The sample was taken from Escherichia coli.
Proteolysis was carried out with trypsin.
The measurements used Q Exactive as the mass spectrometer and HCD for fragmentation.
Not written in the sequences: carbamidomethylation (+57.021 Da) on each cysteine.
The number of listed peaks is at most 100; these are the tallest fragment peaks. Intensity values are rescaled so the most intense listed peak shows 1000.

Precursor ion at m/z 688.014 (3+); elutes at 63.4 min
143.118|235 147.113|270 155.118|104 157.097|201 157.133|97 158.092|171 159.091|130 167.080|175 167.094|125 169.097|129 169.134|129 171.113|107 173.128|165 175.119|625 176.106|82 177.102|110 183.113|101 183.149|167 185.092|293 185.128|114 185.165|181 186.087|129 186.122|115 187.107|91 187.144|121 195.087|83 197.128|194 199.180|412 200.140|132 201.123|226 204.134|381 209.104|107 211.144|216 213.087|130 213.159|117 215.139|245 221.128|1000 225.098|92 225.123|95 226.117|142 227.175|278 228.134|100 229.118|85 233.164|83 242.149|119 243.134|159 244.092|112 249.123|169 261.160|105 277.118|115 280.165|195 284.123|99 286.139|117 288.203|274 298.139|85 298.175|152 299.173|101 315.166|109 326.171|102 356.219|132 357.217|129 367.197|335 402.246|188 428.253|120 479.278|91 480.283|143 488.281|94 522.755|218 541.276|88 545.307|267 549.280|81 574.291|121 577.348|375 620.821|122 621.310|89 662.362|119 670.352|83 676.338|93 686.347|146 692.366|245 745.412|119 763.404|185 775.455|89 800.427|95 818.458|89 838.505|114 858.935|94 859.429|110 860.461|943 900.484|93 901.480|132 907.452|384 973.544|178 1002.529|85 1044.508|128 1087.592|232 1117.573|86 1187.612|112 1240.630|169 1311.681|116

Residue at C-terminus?
Lysine, K.

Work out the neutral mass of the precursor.
Taking the proton mass 1.00728 off the m/z and then multiplying by 3 gives 2061.020 Da.

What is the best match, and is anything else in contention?
#1 TFPSLFEPVHGSAPDIYGK - secure, 99%

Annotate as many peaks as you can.
y1 at 147.113 | y2-H2O at 186.122 | y2-NH3 at 187.107 | y2 at 204.134 | a2 at 221.128 | b2 at 249.123 | PSL-H2O internal at 280.165 | APD internal at 284.123 | PSL internal at 298.175 | EPV internal at 326.171 | y3 at 367.197 | y4 at 480.283 | y10++ at 522.755 | PVHGSA internal at 549.280 | PSLFE internal at 574.291 | y12++ at 620.821 | y13-H2O++ at 676.338 | y6 at 692.366 | y7 at 763.404 | y16++ at 858.935 | y16++ isotope at 859.429 | y9 at 907.452 | y10 at 1044.508 | y12 at 1240.630

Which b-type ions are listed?
b2.

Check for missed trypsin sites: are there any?
It has none.